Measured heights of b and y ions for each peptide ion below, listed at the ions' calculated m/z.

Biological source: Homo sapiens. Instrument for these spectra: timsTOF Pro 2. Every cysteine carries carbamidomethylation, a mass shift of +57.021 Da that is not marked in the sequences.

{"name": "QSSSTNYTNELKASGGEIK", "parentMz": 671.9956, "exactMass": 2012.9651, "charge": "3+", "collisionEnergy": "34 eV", "peak_mz": [451.769,491.210,573.312,590.314,623.836,661.352,677.318,705.367,762.389,789.446,812.912,856.429,899.945,902.531,943.461,1145.616,1246.664], "height": [59,56,14,29,47,73,49,40,40,32,100,27,26,19,30,27,16], "ann": ["y9 2+","b5","y11 2+","y6","y12 2+","y7","b12 2+","y13 2+","y14 2+","y8","y15 2+","y16 2+","y17 2+","y9","y18 2+","y11","y12"]}

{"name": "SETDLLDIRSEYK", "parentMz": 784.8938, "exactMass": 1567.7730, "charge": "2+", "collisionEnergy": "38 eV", "peak_mz": [310.176,433.157,439.219,546.241,659.325,682.352,774.352,795.436,910.463,1023.547,1136.631,1259.611], "height": [41,83,82,87,23,13,80,22,39,100,28,66], "ann": ["y2","b4","y3","b5","b6","y5","b7","y6","y7","y8","y9","b11"]}

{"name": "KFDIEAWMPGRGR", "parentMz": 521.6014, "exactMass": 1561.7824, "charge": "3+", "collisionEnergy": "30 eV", "peak_mz": [633.324,644.317,673.356,704.361,717.851,890.441], "height": [57,100,75,52,78,30], "ann": ["b5","y11 2+","y6","b6","y12 2+","b7"]}

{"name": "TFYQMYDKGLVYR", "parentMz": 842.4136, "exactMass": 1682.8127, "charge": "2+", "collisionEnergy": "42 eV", "peak_mz": [249.123,338.182,412.187,437.251,540.245,607.356,671.286,735.451,834.349,850.478,949.376,1013.541,1144.582,1272.641,1435.704], "height": [80,43,61,65,51,20,50,100,15,46,31,66,30,14,45], "ann": ["b2","y2","b3","y3","b4","y5","b5","y6","b6","y7","b7","y8","y9","y10","y11"]}

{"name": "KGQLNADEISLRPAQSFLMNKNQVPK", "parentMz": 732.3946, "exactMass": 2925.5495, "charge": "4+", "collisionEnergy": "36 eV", "peak_mz": [244.166,314.182,343.234,414.240,427.266,471.293,536.303,541.309,585.336,663.362,713.430,717.382,727.373,801.427,811.436,827.473,854.952,856.416,928.487,936.020,958.514,969.500,979.536,985.029,1036.078,1050.549,1193.631], "height": [39,42,35,55,31,31,100,36,29,44,46,57,46,33,50,32,40,65,49,44,46,30,41,33,18,15,55], "ann": ["y2","b3","y3","y7 2+","b4","y4","y9 2+","b5","y5","b12 2+","y6","y12 2+","b7","y14 2+","b15 2+","y7","b16 2+","b8","b17 2+","y16 2+","y8","b9","y17 2+","b18 2+","y18 2+","b19 2+","y21 2+"]}

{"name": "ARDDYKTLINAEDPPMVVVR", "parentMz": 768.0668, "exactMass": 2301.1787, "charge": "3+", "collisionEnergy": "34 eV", "peak_mz": [343.172,399.239,458.199,472.324,482.248,538.790,595.812,613.814,621.263,631.330,695.852,700.417,749.358,753.365,797.470,801.892,850.405,912.497,963.489,965.472,980.514,1041.540,1064.541,1076.573,1112.577,1226.620,1261.654,1339.704,1505.723], "height": [26,66,34,40,30,100,55,43,32,62,86,72,67,85,96,61,49,69,49,50,36,71,50,61,35,7,40,34,53], "ann": ["b3","y7 2+","b4","y4","b8 2+","b9 2+","b10 2+","y11 2+","b5","b11 2+","b12 2+","y6","b6","b13 2+","y7","b14 2+","b7","y8","b8","b17 2+","y17 2+","y9","b19 2+","b9","y10","y11","b11","y12","b13"]}